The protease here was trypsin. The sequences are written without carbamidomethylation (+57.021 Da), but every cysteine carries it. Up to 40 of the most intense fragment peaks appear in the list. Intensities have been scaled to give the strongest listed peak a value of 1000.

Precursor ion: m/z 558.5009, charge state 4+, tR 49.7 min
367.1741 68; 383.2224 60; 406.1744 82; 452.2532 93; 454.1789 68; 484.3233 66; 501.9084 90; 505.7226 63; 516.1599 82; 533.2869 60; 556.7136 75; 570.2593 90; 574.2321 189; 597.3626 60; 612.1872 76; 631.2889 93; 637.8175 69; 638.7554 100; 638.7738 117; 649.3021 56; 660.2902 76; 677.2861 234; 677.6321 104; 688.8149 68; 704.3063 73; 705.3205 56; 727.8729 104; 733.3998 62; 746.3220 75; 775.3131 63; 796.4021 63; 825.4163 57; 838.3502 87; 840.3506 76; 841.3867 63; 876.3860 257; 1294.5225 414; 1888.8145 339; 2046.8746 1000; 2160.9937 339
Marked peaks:
y7	838.3502
y10^2 +GDH	574.2321
y11 +F	1294.5225
y12^2 +I	704.3063
y15^2 +ALC	876.3860
y16 +H	1888.8145
y18 +AS	2046.8746
y11-H2O^2	638.7554
y13-H2O^2	775.3131
Ranked matches: {"ALASHALCIFGDHSDVMACR": "90%"}
Error: -15.1 ppm
Intensity explained: 48%
Observed mass: 2229.974 Da
Order not shown by the fragments: A1-L2, A3-S4, A6-C8, G11-H13, S14-R20